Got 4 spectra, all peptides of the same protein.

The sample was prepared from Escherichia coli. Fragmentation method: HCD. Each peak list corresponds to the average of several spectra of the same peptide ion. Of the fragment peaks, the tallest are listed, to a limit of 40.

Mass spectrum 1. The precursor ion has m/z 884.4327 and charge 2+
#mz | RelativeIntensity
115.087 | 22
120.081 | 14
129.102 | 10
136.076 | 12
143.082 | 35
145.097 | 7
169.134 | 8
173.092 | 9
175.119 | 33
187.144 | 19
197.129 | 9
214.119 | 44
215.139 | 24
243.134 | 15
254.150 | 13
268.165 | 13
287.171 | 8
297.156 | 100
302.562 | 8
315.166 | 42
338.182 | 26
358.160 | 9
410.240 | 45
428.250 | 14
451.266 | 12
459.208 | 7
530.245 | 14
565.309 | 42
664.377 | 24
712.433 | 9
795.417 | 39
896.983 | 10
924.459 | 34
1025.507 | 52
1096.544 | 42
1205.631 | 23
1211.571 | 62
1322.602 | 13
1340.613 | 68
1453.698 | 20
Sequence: [+43.0058]-VATLEDATEMVNLYR
Confidence in the match: very high
Assigned peaks: 297.156 b_3-H2O; 1340.613 y_11; 1211.571 y_10; 1025.507 y_8; 410.240 b_4-H2O; 214.119 b_2; 565.309 y_4; 315.166 b_3; 1096.544 y_9; 795.417 y_6; 143.082 b_1; 924.459 y_7; 175.119 y_1; 338.182 y_2; 215.139 int. TL; 664.377 y_5; 115.087 a_1; 1453.698 y_12; 187.144 int. TL-CO; 243.134 int. LE; 428.250 b_4; 1322.602 y_11-H2O; 136.076 imm. Y; 451.266 y_3; 197.129 int. TL-H2O; 173.092 int. AT; 358.160 int. LED; 287.171 a_3; 145.097 int. AT-CO; 459.208 int. TLED

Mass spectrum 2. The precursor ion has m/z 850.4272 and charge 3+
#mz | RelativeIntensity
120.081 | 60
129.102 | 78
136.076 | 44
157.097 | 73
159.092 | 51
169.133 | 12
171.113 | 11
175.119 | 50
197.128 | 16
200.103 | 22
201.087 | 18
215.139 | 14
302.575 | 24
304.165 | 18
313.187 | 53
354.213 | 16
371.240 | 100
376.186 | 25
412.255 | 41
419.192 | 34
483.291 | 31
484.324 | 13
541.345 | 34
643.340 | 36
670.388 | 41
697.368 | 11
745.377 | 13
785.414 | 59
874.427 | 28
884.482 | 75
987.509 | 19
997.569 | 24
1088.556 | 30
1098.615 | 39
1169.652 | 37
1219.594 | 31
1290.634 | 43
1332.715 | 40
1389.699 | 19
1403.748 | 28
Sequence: [+43.0058]-LFDWGGAENLAYATLVDEGIPVR
Confidence in the match: very high
Assigned peaks: 371.240 y_3; 129.102 a_1; 884.482 y_8; 157.097 b_1; 120.081 imm. F; 785.414 y_7; 159.092 imm. W; 175.119 y_1; 136.076 imm. Y; 670.388 y_6; 1332.715 y_12; 1098.615 y_10; 1169.652 y_11; 419.192 b_3; 541.345 y_5; 1403.748 y_13; 997.569 y_9; 304.165 b_2; 201.087 int. AE; 197.128 int. PV; 354.213 y_3-NH3; 215.139 int. TL; 484.324 y_4; 169.133 int. PV-CO; 171.113 int. GI

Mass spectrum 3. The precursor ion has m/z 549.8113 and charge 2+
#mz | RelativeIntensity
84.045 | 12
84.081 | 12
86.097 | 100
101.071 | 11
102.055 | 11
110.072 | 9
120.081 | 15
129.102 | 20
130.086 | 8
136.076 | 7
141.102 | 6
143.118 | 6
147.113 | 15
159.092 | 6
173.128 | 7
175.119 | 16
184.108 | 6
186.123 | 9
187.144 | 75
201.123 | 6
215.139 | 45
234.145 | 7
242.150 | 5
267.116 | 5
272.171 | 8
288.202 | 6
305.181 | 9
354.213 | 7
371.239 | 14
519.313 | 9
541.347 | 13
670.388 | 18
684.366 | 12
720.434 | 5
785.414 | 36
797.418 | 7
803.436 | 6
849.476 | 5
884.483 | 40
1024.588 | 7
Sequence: TLVDEGIPVR
Confidence in the match: very high
Assigned peaks: 86.097 imm. L/I; 187.144 a_2; 215.139 b_2; 884.483 y_8; 785.414 y_7; 670.388 y_6; 175.119 y_1; 371.239 y_3; 541.347 y_5; 84.045 imm. E-H2O; 102.055 imm. E; 354.213 y_3-NH3

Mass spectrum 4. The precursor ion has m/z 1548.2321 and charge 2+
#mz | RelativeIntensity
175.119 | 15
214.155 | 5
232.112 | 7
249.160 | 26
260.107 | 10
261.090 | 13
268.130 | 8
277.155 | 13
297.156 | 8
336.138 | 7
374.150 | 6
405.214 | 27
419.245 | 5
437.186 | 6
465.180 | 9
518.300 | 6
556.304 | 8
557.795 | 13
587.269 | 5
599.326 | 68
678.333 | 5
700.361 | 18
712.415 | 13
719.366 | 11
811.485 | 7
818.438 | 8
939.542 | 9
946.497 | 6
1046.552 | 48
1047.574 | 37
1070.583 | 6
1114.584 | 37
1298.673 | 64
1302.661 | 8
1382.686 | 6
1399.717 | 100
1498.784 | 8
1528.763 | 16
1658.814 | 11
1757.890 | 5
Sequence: YLQLC[+57.0215]AEQNM[+15.9949]QVCVPSTPAQVYHMLR
Confidence in the match: very high
Assigned peaks: 1399.717 y_12; 1114.584 y_9; 405.214 b_3; 249.160 a_2; 175.119 y_1; 277.155 b_2; 719.366 y_5; 1498.784 y_13; 1302.661 y_11; 556.304 y_4; 297.156 int. PAQ; 818.438 y_6; 946.497 y_7; 1382.686 y_12-NH3; 518.300 b_4; 678.333 b_5; 419.245 y_3

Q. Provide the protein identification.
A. 2-oxoglutarate dehydrogenase E1 component (sucA, P0AFG3).

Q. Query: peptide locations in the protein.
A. VATLEDATEMVNLYR (496-510), LFDWGGAENLAYATLVDEGIPVR (590-612), TLVDEGIPVR (603-612), YLQLCAEQNMQVCVPSTPAQVYHMLR (737-762).

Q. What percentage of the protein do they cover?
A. Coverage: 64 of 933 residues, 7%.